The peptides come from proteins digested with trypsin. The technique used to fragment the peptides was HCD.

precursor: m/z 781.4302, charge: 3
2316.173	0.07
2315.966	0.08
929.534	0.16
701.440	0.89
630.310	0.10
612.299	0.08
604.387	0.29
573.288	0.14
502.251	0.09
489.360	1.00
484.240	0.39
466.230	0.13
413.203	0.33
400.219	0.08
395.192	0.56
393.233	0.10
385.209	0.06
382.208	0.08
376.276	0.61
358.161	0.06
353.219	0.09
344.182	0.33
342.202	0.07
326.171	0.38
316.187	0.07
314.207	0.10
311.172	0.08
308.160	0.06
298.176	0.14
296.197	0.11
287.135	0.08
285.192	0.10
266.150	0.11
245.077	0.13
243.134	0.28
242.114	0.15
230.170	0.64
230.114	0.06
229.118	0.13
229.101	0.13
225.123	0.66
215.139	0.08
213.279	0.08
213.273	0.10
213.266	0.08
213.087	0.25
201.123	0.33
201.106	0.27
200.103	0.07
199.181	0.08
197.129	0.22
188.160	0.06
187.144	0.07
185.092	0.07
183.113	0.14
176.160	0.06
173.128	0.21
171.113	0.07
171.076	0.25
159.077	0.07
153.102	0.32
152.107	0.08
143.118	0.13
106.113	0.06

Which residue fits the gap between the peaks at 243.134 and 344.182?
Gap: 101.048 | Match: threonine (T) | Residue mass: 101.048

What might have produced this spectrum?
  [Acetyl]-SLTSAAGIISLLDEPMPDLK[TMT6plex] 99%

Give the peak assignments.
143.118  int GI-CO
159.077  int SA
171.113  int GI
173.128  int IS-CO
183.113  int IS-H2O
185.092  int PD-CO
200.103  int AAG
201.106  int PM-CO
201.123  int IS
213.087  int PD
215.139  a2
225.123  b2-H2O
229.101  int PM
229.118  int LD
230.114  int SAA
230.170  cleaved tag
243.134  b2
245.077  int DE
287.135  int SAAG
296.197  int IIS-H2O
314.207  int IIS
316.187  a3
326.171  b3-H2O
342.202  int LLD
344.182  b3
358.161  int LDE
376.276  y1
413.203  b4-H2O
484.240  b5-H2O
489.360  y2
502.251  b5
573.288  b6
604.387  y3
612.299  b7-H2O
630.310  b7
701.440  y4
929.534  y6